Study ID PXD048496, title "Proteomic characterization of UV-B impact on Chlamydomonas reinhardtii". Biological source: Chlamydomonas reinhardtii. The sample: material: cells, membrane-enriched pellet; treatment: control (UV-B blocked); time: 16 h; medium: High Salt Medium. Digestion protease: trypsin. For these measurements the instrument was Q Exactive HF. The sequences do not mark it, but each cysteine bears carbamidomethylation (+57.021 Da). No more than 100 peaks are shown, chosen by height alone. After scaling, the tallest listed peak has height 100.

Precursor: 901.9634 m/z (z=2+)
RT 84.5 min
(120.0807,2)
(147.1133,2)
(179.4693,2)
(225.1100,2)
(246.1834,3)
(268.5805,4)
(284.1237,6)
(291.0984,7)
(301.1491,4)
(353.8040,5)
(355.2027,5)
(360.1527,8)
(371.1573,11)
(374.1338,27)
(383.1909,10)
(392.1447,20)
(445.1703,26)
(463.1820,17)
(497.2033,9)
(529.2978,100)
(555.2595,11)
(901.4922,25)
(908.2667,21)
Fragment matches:
y1 +K	147.1133
y2 +V	246.1834
y5 +PGE	529.2978
b2 +[+27.9949]-DF	291.0984
b3 +T	392.1447
b4 +A	463.1820
b3-18	374.1338
b4-18	445.1703
internal PGE	284.1237
internal TAQ	301.1491
internal DIPG	383.1909
Imm-F	120.0807
Candidate peptides:
- [+27.9949]-DFTAQIQTLDIPGEVK - 40%
- something unlisted - 60%
Measured neutral mass: 1801.912 Da